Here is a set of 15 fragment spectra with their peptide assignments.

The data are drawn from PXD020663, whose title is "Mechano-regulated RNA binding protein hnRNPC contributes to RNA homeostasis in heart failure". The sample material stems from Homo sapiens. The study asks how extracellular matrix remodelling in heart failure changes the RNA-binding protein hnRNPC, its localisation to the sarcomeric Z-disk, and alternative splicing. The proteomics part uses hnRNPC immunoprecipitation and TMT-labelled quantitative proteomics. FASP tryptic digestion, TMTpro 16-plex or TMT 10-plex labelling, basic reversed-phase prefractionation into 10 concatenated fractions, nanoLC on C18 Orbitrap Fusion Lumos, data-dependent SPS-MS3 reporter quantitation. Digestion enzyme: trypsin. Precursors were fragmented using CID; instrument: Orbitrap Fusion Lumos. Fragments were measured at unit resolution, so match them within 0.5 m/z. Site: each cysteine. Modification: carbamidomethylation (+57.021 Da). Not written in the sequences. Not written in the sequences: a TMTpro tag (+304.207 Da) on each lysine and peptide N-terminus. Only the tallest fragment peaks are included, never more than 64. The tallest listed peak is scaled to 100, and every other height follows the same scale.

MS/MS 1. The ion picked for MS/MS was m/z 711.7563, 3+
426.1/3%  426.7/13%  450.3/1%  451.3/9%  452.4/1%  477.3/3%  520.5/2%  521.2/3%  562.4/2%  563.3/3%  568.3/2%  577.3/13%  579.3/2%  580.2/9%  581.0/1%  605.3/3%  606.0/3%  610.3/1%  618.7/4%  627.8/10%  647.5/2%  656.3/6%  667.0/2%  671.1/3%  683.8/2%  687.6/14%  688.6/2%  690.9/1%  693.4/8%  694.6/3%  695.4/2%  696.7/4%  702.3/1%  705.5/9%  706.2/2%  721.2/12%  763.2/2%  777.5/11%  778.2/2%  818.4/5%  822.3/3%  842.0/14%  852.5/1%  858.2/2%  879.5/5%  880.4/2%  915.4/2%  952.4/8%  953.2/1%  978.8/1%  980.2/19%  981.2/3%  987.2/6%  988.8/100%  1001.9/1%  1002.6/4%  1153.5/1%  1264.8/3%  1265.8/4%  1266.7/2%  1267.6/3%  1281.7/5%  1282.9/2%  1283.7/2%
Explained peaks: 451.3 (y1 +K), 580.2 (y2 +E), 693.4 (y3 +L), 822.3 (y4 +E), 879.5 (y5 +G), 1281.7 (y9), 426.7 (b2 2+ +KD), 477.3 (b3 2+ +T), 577.3 (b5 2+ +SI), 627.8 (b6 2+ +T), 656.3 (b7 2+ +G), 721.2 (b8 2+ +E), 777.5 (b9 2+ +L), 842.0 (b10 2+ +E), 563.3 (y2-NH3), 452.4 (y1 isotope), 581.0 (y2 isotope), 694.6 (y3 isotope), 880.4 (y5 isotope), 1282.9 (y9 isotope)
ID: KDTSITGELEK, probability 99%
Mods: only the fixed ones | Mass error: -1.9 ppm | Protein: Myosin-11 (MYH11, P35749) | Protein positions: 206-216

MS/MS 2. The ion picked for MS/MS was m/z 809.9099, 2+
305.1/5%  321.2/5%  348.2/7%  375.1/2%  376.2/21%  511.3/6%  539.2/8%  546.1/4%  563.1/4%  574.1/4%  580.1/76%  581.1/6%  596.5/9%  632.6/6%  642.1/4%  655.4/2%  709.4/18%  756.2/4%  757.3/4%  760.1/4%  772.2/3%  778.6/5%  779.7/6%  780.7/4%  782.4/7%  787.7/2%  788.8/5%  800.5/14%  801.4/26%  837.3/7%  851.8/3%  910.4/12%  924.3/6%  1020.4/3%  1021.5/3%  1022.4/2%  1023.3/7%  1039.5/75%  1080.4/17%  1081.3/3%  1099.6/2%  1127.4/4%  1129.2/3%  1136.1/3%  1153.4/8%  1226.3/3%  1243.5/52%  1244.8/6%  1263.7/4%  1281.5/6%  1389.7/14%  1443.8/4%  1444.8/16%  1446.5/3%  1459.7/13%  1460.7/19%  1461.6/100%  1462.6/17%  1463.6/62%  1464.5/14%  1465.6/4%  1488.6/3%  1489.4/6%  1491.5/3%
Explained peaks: 580.1 (y4), 782.4 (y6 +SD), 910.4 (y7 +Q), 1023.3 (y8 +L), 1080.4 (y9 +G), 1243.5 (y10 +Y), 376.2 (b1 +A), 539.2 (b2 +Y), 596.5 (b3 +G), 709.4 (b4 +L), 837.3 (b5 +Q), 1039.5 (b7 +SD), 1153.4 (b8 +N), 1281.5 (b9 +Q), 1444.8 (b10 +Y), 321.2 (y2-NH3), 1021.5 (b7-H2O), 511.3 (a2), 581.1 (y4 isotope), 1081.3 (y9 isotope)
ID: AYGLQSDNQYR, probability 99%
Mods: only the fixed ones | Mass error: -1.2 ppm | Protein: Nebulin-related-anchoring protein (NRAP, Q86VF7) | Protein positions: 917-927

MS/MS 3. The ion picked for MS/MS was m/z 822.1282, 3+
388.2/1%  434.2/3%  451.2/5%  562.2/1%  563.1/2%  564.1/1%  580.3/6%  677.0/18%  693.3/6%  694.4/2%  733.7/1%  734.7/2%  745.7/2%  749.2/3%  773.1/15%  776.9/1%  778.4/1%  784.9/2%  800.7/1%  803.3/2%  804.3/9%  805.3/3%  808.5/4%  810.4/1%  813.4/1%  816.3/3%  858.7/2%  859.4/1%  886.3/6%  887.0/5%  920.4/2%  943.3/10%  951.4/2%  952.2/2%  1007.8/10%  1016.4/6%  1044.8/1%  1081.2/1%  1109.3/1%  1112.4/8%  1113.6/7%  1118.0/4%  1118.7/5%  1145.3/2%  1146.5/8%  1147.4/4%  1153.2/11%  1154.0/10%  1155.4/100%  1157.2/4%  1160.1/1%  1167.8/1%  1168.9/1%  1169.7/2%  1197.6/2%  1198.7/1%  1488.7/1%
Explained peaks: 451.2 (y1 +K), 580.3 (y2 +E), 693.3 (y3 +I), 677.0 (y6 2+ +KVQ), 951.4 (y11 2+), 1016.4 (y12 2+ +E), 434.2 (b1 +E), 749.2 (b4 +EGE), 1112.4 (b7 +FTD), 773.1 (b8 2+ +K), 886.3 (b10 2+ +VQ), 1007.8 (b12 2+ +IE), 804.3 (y4-NH3), 943.3 (b11 2+ or y11-NH3 2+), 816.3 (prec-H2O 3+), 694.4 (y3 isotope), 805.3 (y4-NH3 isotope)
ID: EEGEFTDKVQIEK, probability 99%
Mods: only the fixed ones | Mass error: -2.1 ppm | Protein: Titin (TTN, Q8WZ42) | Protein positions: 24988-25000

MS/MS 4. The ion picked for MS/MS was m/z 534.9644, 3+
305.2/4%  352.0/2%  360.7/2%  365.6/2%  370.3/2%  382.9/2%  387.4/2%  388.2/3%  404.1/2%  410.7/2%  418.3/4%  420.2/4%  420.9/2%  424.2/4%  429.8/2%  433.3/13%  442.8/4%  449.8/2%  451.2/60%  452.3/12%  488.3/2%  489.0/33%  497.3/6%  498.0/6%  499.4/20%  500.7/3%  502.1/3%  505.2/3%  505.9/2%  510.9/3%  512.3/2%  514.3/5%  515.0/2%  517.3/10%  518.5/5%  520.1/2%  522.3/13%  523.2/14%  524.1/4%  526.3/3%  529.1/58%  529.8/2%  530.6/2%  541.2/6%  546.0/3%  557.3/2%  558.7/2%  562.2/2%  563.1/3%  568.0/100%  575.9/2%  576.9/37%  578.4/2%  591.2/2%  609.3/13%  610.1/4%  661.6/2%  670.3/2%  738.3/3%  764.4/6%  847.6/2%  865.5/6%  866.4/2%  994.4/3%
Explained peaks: 451.2 (y1 +K), 522.3 (y2 +A), 609.3 (y3 +S), 738.3 (y4 +E), 420.2 (y5 2+ +T), 418.3 (b1 +L), 764.4 (b3 +CW), 865.5 (b4 +T), 994.4 (b5 +E), 541.2 (b6 2+ +S), 576.9 (b7 2+ +A), 489.0 (b5-H2O 2+), 568.0 (b7-H2O 2+), 433.3 (b4 2+ or y1-H2O), 529.1 (prec-H2O 3+), 452.3 (y1 isotope), 610.1 (y3 isotope), 866.4 (b4 isotope)
ID: LCWTESAK, probability 99%
Mods: only the fixed ones | Mass error: -1.2 ppm | Protein: Amine oxidase [flavin-containing] B (MAOB, P27338) | Protein positions: 155-162

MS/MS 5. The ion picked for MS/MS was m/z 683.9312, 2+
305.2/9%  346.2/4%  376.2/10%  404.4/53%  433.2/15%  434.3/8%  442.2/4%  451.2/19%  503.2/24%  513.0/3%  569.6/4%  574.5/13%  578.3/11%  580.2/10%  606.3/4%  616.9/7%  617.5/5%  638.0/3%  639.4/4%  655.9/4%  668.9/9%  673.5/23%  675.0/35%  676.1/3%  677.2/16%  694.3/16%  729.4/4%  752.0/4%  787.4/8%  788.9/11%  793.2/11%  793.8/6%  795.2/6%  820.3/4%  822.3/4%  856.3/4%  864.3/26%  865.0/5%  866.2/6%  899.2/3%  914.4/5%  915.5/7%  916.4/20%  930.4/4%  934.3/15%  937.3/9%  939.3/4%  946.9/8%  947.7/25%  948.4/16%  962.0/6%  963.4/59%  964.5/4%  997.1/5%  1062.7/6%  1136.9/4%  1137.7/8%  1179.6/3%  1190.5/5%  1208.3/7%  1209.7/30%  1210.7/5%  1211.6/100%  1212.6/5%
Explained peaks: 451.2 (y1 +K), 580.2 (y2 +E), 694.3 (y3 +N), 793.2 (y4 +V), 864.3 (y5 +A), 963.4 (y6 +V), 404.4 (b1 +V), 503.2 (b2 +V), 673.5 (b4 +AV), 787.4 (b5 +N), 916.4 (b6 +E), 677.2 (y3-NH3), 899.2 (b6-NH3), 376.2 (a1), 433.2 (y1-H2O or y5 2+), 675.0 (prec-H2O 2+), 964.5 (y6 isotope)
ID: VVAVNEK, probability 99%
Mods: only the fixed ones | Mass error: +0.1 ppm | Protein: Titin (TTN, Q8WZ42) | Protein positions: 24130-24136

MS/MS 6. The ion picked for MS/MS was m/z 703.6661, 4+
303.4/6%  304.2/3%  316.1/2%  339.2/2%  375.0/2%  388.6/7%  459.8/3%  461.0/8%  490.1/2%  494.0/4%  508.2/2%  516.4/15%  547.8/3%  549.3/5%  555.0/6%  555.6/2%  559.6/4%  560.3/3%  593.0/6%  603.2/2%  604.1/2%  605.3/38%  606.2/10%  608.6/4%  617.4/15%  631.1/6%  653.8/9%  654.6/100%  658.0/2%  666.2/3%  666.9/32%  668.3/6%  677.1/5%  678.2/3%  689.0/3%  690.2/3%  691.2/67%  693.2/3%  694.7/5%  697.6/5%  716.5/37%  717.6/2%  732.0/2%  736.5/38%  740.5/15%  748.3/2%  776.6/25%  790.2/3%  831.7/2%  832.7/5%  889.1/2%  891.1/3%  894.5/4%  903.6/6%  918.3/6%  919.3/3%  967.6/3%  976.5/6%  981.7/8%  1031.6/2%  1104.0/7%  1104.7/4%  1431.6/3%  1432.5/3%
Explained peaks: 508.2 (y2 +GK), 605.3 (y3 +P), 691.2 (y7 2+), 740.5 (y8 2+ +V), 790.2 (y9 2+ +V), 891.1 (y11 2+ +SD), 748.3 (b4), 1031.6 (b7 +GLL), 516.4 (b7 2+), 617.4 (b9 2+ +SD), 666.9 (b10 2+ +V), 716.5 (b11 2+ +V), 1104.0 (b15 2+), 606.2 (y3 isotope)
ID: AQDEGLLSDVVPFKVPGK, probability 99%
Mods: only the fixed ones | Mass error: -0.4 ppm | Protein: Trifunctional enzyme subunit beta, mitochondrial (HADHB, P55084) | Protein positions: 255-272

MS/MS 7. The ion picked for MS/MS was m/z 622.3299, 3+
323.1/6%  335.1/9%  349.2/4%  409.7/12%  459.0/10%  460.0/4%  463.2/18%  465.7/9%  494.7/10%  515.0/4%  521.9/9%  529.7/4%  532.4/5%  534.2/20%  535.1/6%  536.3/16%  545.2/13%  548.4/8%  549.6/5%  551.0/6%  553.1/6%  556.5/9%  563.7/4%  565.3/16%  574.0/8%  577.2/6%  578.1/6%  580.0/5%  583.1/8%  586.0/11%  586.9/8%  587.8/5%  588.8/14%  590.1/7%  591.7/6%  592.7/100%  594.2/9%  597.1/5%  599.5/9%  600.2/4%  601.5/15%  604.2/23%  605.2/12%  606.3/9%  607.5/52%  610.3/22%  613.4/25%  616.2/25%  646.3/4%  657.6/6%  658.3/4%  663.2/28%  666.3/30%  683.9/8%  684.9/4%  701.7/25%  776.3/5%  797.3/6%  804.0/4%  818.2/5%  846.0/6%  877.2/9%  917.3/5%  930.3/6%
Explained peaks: 335.1 (y2 +CR), 463.2 (y3 +Q), 534.2 (y4 +A), 663.2 (y5 +E), 776.3 (y6 +L), 494.7 (b7 2+), 545.2 (b8 2+ +T), 666.3 (b10 2+ +LE), 846.0 (b13 2+ +AQC), 465.7 (y8-H2O 2+), 536.3 (b8-H2O 2+), 592.7 (b9-H2O 2+), 535.1 (y4 isotope)
ID: ALEEAVATLEAQCR, probability 99%
Mods: only the fixed ones | Mass error: -0.3 ppm | Protein: Actin filament-associated protein 1-like 1 (AFAP1L1, Q8TED9) | Protein positions: 664-677

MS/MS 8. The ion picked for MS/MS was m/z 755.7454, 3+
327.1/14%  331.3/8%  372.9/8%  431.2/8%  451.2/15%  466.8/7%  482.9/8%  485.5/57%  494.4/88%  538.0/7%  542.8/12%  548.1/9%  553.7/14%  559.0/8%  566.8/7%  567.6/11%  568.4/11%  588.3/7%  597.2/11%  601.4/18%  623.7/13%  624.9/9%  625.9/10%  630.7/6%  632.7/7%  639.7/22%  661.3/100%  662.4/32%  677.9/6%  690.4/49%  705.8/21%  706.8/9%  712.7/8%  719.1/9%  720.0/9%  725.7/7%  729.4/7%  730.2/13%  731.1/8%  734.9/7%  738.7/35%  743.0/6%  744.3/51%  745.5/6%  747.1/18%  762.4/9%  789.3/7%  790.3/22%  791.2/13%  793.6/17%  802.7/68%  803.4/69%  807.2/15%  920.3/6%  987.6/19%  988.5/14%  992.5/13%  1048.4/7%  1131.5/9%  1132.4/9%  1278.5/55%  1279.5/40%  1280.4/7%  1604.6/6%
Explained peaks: 451.2 (y1 +K), 661.3 (y3 +PL), 331.3 (y3 2+), 987.6 (y6 +PQT), 494.4 (y6 2+), 567.6 (y7 2+ +F), 738.7 (y10 2+ +PED), 790.3 (b5), 1131.5 (b8 +PED), 1278.5 (b9 +F), 639.7 (b9 2+), 1604.6 (b12 +PQT), 802.7 (b12 2+), 559.0 (y7-H2O 2+), 729.4 (y10-H2O 2+), 630.7 (b9-H2O 2+), 762.4 (y4 or a5), 662.4 (y3 isotope), 791.2 (b5 isotope), 988.5 (y6 isotope), 1279.5 (b9 isotope)
ID: STPEAPEDFPQTPLK, probability 99%
Mods: only the fixed ones | Mass error: -1.8 ppm | Protein: Titin (TTN, Q8WZ42) | Protein positions: 3727-3741

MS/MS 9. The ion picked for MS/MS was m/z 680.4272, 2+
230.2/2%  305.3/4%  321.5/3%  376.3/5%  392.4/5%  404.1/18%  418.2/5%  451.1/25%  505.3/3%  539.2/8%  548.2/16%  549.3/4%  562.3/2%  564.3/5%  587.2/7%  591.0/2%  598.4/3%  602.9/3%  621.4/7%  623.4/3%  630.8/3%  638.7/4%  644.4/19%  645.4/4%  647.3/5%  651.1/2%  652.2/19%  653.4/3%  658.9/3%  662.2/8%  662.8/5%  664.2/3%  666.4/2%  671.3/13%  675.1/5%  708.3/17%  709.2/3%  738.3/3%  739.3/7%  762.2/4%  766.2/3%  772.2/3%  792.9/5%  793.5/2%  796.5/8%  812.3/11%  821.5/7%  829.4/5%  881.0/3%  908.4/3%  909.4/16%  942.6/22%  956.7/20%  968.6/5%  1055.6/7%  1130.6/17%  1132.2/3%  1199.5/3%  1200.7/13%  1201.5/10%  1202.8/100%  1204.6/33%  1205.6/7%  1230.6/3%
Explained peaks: 451.1 (y1 +K), 564.3 (y2 +I), 621.4 (y3 +G), 708.3 (y4 +S), 821.5 (y5 +L), 968.6 (y6 +F), 539.2 (b2 +SF), 652.2 (b3 +L), 739.3 (b4 +S), 796.5 (b5 +G), 909.4 (b6 +I), 671.3 (prec-H2O 2+), 653.4 (b3 isotope), 709.2 (y4 isotope)
ID: SFLSGIK, probability 98%
Mods: only the fixed ones | Mass error: -1.5 ppm | Protein: Unconventional myosin-XVIIIb (MYO18B, Q8IUG5) | Protein positions: 2483-2489

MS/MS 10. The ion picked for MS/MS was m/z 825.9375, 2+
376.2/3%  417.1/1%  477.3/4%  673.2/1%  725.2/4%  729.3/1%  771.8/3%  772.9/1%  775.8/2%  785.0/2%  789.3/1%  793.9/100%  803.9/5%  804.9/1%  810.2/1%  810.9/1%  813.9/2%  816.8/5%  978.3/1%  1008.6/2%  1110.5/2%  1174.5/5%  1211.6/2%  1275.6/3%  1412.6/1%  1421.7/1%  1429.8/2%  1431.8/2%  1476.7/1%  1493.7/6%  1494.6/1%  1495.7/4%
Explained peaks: 1174.5 (y10), 1275.6 (y11 +T), 376.2 (b1 +A), 477.3 (b2 +T), 1476.7 (b11), 816.8 (prec-H2O 2+)
ID: ATPVSM(ox)TPEIER, probability 90%
Mods: oxidation on M6 | Mass error: -0.9 ppm | Protein: Nebulette (NEBL, O76041) | Protein positions: 664-675

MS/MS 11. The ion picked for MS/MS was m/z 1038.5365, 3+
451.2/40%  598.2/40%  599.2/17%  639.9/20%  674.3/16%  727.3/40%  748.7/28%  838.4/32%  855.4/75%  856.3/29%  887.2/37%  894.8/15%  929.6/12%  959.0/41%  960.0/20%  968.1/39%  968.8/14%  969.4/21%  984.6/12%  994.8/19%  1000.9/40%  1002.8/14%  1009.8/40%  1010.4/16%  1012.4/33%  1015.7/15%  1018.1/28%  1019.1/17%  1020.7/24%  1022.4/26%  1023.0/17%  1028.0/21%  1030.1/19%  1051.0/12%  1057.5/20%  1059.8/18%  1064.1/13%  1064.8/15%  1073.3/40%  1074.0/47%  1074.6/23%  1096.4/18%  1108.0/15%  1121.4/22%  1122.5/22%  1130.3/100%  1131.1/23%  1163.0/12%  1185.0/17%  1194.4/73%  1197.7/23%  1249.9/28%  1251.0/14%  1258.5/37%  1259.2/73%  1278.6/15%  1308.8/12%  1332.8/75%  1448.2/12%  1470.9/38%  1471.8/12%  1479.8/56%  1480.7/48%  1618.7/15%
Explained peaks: 451.2 (y1 +K), 598.2 (y2 +F), 727.3 (y3 +E), 855.4 (y4 +Q), 1096.4 (y6 +QI), 1197.7 (y7 +T), 1278.6 (b10), 639.9 (b10 2+), 894.8 (b14 2+), 959.0 (b15 2+ +Q), 1009.8 (b16 2+ +T), 1074.0 (b17 2+ +Q), 1130.3 (b18 2+ +I), 1194.4 (b19 2+ +Q), 1258.5 (b20 2+ +E), 674.3 (b11-H2O 2+), 1185.0 (b19-H2O 2+), 599.2 (y2 isotope), 856.3 (y4 isotope)
ID: RAGGANSNVFSM(ox)FEQTQIQEFK, probability 90%
Mods: oxidation on M12 | Mass error: -0.7 ppm | Protein: Myosin regulatory light chain 2, ventricular/cardiac muscle isoform (MYL2, P10916) | Protein positions: 9-30

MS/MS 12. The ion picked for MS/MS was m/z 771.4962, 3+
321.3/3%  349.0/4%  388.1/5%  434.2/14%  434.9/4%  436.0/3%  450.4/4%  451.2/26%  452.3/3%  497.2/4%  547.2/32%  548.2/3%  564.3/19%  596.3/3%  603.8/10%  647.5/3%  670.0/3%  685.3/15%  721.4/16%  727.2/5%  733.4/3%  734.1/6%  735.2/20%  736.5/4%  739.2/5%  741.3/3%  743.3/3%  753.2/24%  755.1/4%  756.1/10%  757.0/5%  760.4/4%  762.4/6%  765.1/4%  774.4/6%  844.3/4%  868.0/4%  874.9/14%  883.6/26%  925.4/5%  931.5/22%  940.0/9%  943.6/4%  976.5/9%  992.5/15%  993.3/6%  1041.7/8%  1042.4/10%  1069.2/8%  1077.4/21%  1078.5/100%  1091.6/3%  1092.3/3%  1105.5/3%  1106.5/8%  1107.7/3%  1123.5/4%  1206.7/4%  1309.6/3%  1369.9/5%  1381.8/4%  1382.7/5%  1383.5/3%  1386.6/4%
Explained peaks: 451.2 (y1 +K), 564.3 (y2 +I), 774.4 (y4 +PI), 1206.7 (y5 +K), 603.8 (y5 2+), 1369.9 (y6 +Y), 685.3 (y6 2+), 735.2 (y7 2+ +V), 883.6 (y10 2+ +PVT), 940.0 (y11 2+ +I), 434.2 (b1 +E), 547.2 (b2 +I), 743.3 (b4 +PV), 844.3 (b5 +T), 943.6 (b6 +V), 1106.5 (b7 +Y), 874.9 (b10 2+ +KPI), 1078.5 (a7), 452.3 (y1 isotope), 548.2 (b2 isotope), 1107.7 (b7 isotope)
ID: EIPVTVYKPIIK, probability 99%
Mods: only the fixed ones | Mass error: -1.4 ppm | Protein: Isoform 2 of Periostin (POSTN, Q15063-2) | Protein positions: 663-674

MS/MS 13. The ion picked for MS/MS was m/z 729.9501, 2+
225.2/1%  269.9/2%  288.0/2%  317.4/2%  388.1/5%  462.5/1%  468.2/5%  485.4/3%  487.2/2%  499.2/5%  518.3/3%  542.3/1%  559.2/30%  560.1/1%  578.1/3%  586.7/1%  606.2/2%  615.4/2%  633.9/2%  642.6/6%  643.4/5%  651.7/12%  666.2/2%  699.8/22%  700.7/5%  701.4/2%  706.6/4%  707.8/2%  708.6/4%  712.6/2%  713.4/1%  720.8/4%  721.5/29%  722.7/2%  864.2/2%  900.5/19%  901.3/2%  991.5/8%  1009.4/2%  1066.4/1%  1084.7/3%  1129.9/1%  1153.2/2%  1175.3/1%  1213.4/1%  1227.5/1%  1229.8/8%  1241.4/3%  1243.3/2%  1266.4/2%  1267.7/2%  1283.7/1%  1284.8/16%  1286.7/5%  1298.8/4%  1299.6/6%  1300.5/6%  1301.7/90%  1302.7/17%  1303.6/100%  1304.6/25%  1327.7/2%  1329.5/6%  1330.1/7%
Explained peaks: 288.0 (y2 +LR), 559.2 (y5 +PSS), 991.5 (y6 +K), 468.2 (b1 +Y), 900.5 (b2 +K), 1284.8 (b6), 560.1 (y5 isotope), 901.3 (b2 isotope)
ID: YKPSSLR, probability 98%
Mods: only the fixed ones | Mass error: +0.3 ppm | Protein: NADH dehydrogenase [ubiquinone] 1 beta subcomplex subunit 4 (NDUFB4, O95168) | Protein positions: 6-12

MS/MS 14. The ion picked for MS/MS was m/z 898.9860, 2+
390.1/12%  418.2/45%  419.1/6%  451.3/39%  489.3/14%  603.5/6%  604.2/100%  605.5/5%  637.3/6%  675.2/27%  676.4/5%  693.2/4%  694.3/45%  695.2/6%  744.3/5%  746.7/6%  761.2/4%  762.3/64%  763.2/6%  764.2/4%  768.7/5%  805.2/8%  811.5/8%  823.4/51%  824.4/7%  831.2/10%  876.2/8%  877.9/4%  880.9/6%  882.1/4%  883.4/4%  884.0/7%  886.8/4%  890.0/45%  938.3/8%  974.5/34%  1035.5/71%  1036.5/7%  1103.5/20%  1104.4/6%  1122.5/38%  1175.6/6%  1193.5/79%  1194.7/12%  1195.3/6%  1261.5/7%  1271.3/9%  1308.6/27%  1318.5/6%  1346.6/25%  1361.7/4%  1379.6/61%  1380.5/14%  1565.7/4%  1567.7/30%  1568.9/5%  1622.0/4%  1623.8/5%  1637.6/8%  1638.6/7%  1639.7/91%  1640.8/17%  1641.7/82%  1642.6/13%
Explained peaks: 451.3 (y1 +K), 637.3 (y2 +W), 694.3 (y3 +G), 823.4 (y4 +E), 938.3 (y5 +D), 1035.5 (y6 +P), 1122.5 (y7 +S), 1193.5 (y8 +A), 1308.6 (y9 +D), 1379.6 (y10 +A), 418.2 (b1 +I), 489.3 (b2 +A), 604.2 (b3 +D), 675.2 (b4 +A), 762.3 (b5 +S), 974.5 (b7 +PD), 1103.5 (b8 +E), 1346.6 (b10 +GW), 1175.6 (y8-H2O), 1361.7 (y10-H2O), 744.3 (b5-H2O), 390.1 (a1), 1318.5 (a10), 890.0 (prec-H2O 2+), 419.1 (b1 isotope), 695.2 (y3 isotope), 763.2 (b5 isotope), 824.4 (y4 isotope), 1036.5 (y6 isotope), 1194.7 (y8 isotope), 1380.5 (y10 isotope)
ID: IADASPDEGWK, probability 99%
Mods: only the fixed ones | Mass error: -1.5 ppm | Protein: Titin (TTN, Q8WZ42) | Protein positions: 19466-19476

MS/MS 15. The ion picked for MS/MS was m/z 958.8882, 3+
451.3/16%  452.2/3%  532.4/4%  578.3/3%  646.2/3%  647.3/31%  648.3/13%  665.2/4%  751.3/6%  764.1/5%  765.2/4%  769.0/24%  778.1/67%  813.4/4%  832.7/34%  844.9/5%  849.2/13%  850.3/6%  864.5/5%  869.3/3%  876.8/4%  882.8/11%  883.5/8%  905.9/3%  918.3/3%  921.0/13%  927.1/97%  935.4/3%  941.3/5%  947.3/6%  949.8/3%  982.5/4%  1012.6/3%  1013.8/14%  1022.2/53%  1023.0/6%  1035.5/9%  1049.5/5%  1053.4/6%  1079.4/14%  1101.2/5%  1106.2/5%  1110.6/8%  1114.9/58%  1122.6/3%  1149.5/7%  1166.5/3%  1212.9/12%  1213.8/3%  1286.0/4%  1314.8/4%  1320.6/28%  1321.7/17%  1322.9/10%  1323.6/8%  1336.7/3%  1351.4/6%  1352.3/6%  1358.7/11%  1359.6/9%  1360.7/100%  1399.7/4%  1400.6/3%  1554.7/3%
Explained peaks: 451.3 (y1 +K), 647.3 (y3 +PV), 832.7 (y6 +GGA), 947.3 (y7 +D), 1110.6 (y8 +Y), 1320.6 (y10 +PI), 921.0 (y12 2+ +SK), 1013.8 (y13 2+ +W), 578.3 (b3 +SSV), 665.2 (b4 +S), 849.2 (b6 +LA), 1035.5 (b7 +W), 1122.6 (b8 +S), 1554.7 (b9 +K), 778.1 (b9 2+), 882.8 (b11 2+ +PI), 1022.2 (b13 2+ +YD), 1079.4 (b15 2+ +GG), 1114.9 (b16 2+ +A), 1212.9 (b18 2+ +PV), 769.0 (b9-H2O 2+), 452.2 (y1 isotope), 648.3 (y3 isotope), 850.3 (b6 isotope), 1321.7 (y10 isotope)
ID: SSVSLAWSKPIYDGGAPVK, probability 99%
Mods: only the fixed ones | Mass error: -1.6 ppm | Protein: Titin (TTN, Q8WZ42) | Protein positions: 25944-25962